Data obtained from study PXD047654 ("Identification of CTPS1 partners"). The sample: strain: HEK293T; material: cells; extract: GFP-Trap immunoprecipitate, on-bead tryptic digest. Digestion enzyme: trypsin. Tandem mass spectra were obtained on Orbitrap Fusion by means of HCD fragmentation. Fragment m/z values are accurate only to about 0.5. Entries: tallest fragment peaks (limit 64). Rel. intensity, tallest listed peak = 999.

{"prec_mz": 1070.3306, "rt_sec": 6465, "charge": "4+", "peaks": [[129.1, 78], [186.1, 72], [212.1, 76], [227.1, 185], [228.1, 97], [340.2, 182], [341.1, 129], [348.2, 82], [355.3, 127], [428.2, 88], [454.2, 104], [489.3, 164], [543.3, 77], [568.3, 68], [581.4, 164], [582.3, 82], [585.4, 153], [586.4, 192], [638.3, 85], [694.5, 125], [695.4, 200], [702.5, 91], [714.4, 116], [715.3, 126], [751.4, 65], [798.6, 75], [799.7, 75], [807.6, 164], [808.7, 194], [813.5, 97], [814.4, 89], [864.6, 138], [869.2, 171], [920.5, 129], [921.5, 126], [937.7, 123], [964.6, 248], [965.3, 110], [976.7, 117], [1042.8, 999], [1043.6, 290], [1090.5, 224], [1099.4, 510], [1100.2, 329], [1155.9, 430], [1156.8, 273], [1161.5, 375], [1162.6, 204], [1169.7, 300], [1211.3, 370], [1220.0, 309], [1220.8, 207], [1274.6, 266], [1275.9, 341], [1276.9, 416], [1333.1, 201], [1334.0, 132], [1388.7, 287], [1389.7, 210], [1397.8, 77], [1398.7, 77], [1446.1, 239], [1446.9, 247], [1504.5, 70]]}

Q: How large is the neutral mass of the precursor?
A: In daltons, 4277.293, from (m/z − 1.00728) × 4.

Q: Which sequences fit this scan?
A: GKEIDFDDVAAINPELLQLLPLHPKDNLPLQENVTIQK, probability 0.99

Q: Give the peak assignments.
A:
ion	m/z
y4	489.3
y6 +NV	702.5
y10	1169.7
y10++	585.4
y15++	869.2
y16++ +H	937.7
y18++ +PL	1042.8
y19++ +L	1099.4
y20++ +L	1155.9
y21++ +Q	1220.0
y22++ +L	1275.9
y23++ +L	1333.1
y25++ +PE	1446.1
y25+++	964.6
b2 +GK	186.1
b4 +EI	428.2
b5 +D	543.3
b8 +FDD	920.5
b10 +VA	1090.5
b11 +A	1161.5
b11++	581.4
b12 +I	1274.6
b13 +N	1388.7
b16++ +PEL	864.6
y1-H2O	129.1
y7-H2O or y21+++	813.5
b11 13C	1162.6
b13 13C	1389.7

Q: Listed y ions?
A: y4, y6, y10, y15, y16, y18, y19, y20, y21, y22, y23 and y25.

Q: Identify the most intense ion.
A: m/z 1042.8 represents y18++, namely the last 18 residues (PLHPKDNLPLQENVTIQK), charge 2+.

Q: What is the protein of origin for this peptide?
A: Kinesin-like protein KIF2C (KIF2C, Q99661), residues 53 to 90.

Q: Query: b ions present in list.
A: b2, b4, b5, b8, b10, b11, b12, b13 and b16.